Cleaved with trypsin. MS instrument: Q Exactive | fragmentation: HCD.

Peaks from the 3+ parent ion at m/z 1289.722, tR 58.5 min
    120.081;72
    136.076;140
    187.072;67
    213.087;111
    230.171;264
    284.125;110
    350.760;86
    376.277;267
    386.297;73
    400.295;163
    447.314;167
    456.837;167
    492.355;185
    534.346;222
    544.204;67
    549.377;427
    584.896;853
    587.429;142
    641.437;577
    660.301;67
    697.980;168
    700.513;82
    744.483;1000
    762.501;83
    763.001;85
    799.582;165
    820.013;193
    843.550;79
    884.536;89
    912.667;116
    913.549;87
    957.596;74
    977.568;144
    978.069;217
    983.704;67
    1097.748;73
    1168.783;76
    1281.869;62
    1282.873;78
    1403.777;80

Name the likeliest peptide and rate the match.
[TMT6plex]-K[TMT6plex]LVIANALIEDEGEYVFTPDAYNVPLSAK[TMT6plex] (prob. 99%)

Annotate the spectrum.
imm. F (120.081) | imm. Y (136.076) | int EG (187.072) | int PD (213.087) | intact tag (230.171) | int PDA (284.125) | b2^2 (350.760) | y1 (376.277) | b3^2 (400.295) | y2 (447.314) | b4^2 (456.837) | b5^2 (492.355) | y3 (534.346) | b6^2 (549.377) | b7^2 (584.896) | b1 (587.429) | b8^2 (641.437) | int PDAYNV (660.301) | b9^2 (697.980) | b2 (700.513) | y5 (744.483) | b10^2 (762.501) | b10^2 isotope (763.001) | b3 (799.582) | b11^2 (820.013) | y6 (843.550) | b12^2 (884.536) | b4 (912.667) | y7 (957.596) | b14^2 (977.568) | b14^2 isotope (978.069) | b5 (983.704) | b6 (1097.748) | b7 (1168.783) | b8 (1281.869) | b8 isotope (1282.873) | y11 (1403.777)